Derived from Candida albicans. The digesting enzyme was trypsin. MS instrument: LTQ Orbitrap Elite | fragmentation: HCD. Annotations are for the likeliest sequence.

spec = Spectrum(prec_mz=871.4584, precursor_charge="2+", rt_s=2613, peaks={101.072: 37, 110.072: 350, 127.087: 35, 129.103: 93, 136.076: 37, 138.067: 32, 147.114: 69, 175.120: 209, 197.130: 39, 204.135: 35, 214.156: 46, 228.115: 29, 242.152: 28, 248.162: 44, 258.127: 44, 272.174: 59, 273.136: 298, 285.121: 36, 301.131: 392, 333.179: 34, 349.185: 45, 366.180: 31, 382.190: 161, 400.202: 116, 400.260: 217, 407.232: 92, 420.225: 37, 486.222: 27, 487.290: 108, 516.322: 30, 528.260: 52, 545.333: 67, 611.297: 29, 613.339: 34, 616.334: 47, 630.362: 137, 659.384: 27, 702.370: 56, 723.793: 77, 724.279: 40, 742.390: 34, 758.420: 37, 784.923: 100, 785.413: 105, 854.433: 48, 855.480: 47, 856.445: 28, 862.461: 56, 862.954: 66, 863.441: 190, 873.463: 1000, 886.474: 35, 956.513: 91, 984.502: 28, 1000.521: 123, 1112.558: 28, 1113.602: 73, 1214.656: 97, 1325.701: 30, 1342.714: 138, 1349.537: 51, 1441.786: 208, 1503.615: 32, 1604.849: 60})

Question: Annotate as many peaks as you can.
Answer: 175.120 y1, 349.185 y3, 420.225 y4, 630.362 y6, 758.420 y7, 886.474 y8, 1000.521 y9, 1113.602 y10, 1214.656 y11, 1342.714 y12, 1441.786 y13, 1604.849 y14, 301.131 b2, 400.202 b3, 528.260 b4, 742.390 b6, 856.445 b7, 984.502 b8, 1112.558 b9, 613.339 y6-NH3, 1325.701 y12-NH3, 382.190 b3-H2O, 611.297 b5-H2O, 273.136 a2, 862.461 precursor-H2O++, 862.954 precursor-NH3++, 101.072 immonium Q, 110.072 immonium H, 136.076 immonium Y

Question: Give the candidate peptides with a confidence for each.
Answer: HYVQTINQQPLASSR
P(correct): 99%

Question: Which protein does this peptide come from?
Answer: 1,3-beta-glucan synthase (GSC1, A0A1D8PCT0), residues 480 to 494.

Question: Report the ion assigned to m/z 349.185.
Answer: Ion y3 is the peak at m/z 349.185: the last 3 residues (SSR), charge 1+.